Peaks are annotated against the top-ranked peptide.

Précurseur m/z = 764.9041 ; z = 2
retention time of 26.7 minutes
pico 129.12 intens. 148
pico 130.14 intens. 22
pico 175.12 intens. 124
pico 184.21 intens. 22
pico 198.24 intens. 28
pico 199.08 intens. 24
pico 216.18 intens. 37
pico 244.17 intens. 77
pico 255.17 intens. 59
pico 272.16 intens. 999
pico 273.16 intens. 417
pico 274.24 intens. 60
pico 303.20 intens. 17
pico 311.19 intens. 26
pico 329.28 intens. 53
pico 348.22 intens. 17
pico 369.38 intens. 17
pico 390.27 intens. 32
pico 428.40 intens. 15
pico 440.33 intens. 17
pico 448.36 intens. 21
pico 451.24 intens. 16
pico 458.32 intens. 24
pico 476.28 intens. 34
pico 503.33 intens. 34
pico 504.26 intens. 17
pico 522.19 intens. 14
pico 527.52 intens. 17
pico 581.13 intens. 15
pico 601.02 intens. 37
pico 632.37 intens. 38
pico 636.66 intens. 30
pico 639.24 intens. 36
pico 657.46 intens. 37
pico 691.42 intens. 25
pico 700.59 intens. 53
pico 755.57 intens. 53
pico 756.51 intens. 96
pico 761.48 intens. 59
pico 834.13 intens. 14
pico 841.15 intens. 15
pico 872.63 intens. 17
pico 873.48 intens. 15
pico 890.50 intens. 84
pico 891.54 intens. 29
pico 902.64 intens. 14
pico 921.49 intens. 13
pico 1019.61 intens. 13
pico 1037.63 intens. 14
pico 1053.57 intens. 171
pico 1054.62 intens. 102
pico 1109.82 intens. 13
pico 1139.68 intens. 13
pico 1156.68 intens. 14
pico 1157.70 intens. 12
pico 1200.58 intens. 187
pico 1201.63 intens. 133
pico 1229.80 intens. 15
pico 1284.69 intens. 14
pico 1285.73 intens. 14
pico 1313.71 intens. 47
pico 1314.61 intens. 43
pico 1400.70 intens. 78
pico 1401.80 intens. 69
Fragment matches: 175.12: y1 | 198.24: b2-H2O | 216.18: b2 | 303.20: y2 | 311.19: b3-H2O | 329.28: b3 | 390.27: y3 | 448.36: a4 | 458.32: b4-H2O | 476.28: b4 | 503.33: y4 | 601.02: y9++ | 632.37: y5 | 639.24: b5 | 657.46: y10++ | 761.48: y6 | 890.50: y7 | 891.54: y7 13C | 1053.57: y8 | 1054.62: y8 13C | 1200.58: y9 | 1201.63: y9 13C | 1313.71: y10 | 1314.61: y10 13C | 1400.70: y11 | 1401.80: y11 13C
Shortlist:
1. KSIFYEEELSKR, almost certain
Modifications: none; Molecular formula: C69H109N17O22; Calculated mass: 1527.7933 Da; Precursor mass error: +0.2 ppm; Bonds covered: 11 of 11; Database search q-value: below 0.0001; From protein: Serine/threonine-protein kinase MRCK alpha (CDC42BPA, Q5VT25)

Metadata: The sample derives from Homo sapiens. Sample details: strain: HEK; material: cell lysate; extract: GFP-Trap immunoprecipitation, on-bead trypsin/LysC digest; time: 2 days after transfection. Proteins were cut into peptides with trypsin. The instrument in this experiment was Orbitrap Fusion; ions were fragmented by HCD. Fragment m/z values are accurate only to about 0.5.